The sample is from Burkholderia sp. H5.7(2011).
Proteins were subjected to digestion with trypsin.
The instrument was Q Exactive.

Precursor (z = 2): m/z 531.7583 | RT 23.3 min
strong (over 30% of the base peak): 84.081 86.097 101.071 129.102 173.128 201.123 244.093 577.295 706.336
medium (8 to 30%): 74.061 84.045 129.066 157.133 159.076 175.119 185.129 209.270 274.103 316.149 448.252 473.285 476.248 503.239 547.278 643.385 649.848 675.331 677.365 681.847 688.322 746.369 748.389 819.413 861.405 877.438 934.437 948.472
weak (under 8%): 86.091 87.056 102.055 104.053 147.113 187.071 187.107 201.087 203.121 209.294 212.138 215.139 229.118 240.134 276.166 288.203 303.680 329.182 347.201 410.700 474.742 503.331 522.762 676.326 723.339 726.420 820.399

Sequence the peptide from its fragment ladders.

The precursor, m/z 531.7583 with charge state 2+, has neutral mass 1061.502 Da.

Stepping through the y ions from the C-terminus, beginning from water plus a proton (19.018):
y1 175.119: +156.101 = R
y2 276.166: +101.047 = T
y3 347.201: +71.035 = A
y4 448.252: +101.051 = T
y5 577.295: +129.043 = E
y6 706.336: +129.041 = E
y7 819.413: +113.077 = L/I
Intact peptide (MH+) less the final y ion: 243.10 = a gap, perhaps D + Q, or E + N, or G + W

b series from the N-terminal end, starting value H+ (1.007):
b? 129.066: +128.059 = a gap, perhaps Q, or A + G
b? 244.093: +115.027 = D

From these steps alone: (128.059 Da)DLEETATR. Mass does not tell L from I, so L stands for either.

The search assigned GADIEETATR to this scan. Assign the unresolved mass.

GA accounts for the 128.059 gap (calc. 128.059).
Calculated mass 1061.499 Da; observed 1061.502 Da.

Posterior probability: 0.99
Annotation: 86.097: imm(L/I), 706.336: y6, 244.093: b3, 577.295: y5, 101.071: a2, 175.119: y1, 129.066: b2, 819.413: y7, 84.045: imm(E-H2O), 448.252: y4, 688.322: y6-H2O, 74.061: imm(T), 102.055: imm(E), 276.166: y2, 347.201: y3